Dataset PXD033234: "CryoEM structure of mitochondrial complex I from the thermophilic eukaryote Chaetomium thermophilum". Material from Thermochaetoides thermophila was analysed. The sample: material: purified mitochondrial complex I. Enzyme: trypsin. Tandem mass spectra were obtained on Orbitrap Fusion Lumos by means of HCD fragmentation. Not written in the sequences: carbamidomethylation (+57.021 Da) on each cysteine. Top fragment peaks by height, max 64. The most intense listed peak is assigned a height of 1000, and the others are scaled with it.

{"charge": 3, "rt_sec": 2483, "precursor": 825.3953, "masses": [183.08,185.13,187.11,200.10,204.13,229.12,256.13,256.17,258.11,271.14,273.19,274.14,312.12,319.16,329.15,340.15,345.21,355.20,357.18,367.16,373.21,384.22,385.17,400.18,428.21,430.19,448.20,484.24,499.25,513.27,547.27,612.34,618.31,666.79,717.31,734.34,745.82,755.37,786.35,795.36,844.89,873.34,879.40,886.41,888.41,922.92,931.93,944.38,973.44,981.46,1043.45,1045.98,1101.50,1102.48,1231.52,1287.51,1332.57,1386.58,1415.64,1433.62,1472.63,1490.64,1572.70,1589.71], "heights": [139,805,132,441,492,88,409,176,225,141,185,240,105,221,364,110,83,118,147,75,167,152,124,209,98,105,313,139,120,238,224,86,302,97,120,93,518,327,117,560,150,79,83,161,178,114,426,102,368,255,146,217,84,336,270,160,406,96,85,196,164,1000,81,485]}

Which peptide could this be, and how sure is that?
LAAQEVSSVVGTTEESMHAVEDGK (0.99)

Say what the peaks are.
| m/z | ion |
|---|---|
| 204.13 | y2 |
| 319.16 | y3 |
| 448.20 | y4 |
| 547.27 | y5 |
| 274.14 | y5^2 |
| 618.31 | y6 |
| 755.37 | y7 |
| 886.41 | y8 |
| 973.44 | y9 |
| 1102.48 | y10 |
| 1231.52 | y11 |
| 1332.57 | y12 |
| 666.79 | y12^2 |
| 1433.62 | y13 |
| 717.31 | y13^2 |
| 1490.64 | y14 |
| 745.82 | y14^2 |
| 1589.71 | y15 |
| 795.36 | y15^2 |
| 844.89 | y16^2 |
| 888.41 | y17^2 |
| 931.93 | y18^2 |
| 981.46 | y19^2 |
| 1045.98 | y20^2 |
| 185.13 | b2 |
| 256.17 | b3 |
| 384.22 | b4 |
| 513.27 | b5 |
| 612.34 | b6 |
| 187.11 | y2-NH3 |
| 430.19 | y4-H2O |
| 1472.63 | y14-H2O |
| 1572.70 | y15-NH3 |
| 786.35 | y15-H2O^2 |
| 879.40 | y17-H2O^2 |
| 922.92 | y18-H2O^2 |
| 1101.50 | y21-NH3^2 |
| 200.10 | internal AQ |
| 229.12 | internal EV |
| 258.11 | internal QE |
| 271.14 | internal AAQ |
| 329.15 | internal AQE |
| 357.18 | internal QEV |
| 373.21 | internal VSSV |
| 400.18 | internal AAQE |
| 428.21 | internal AQEV |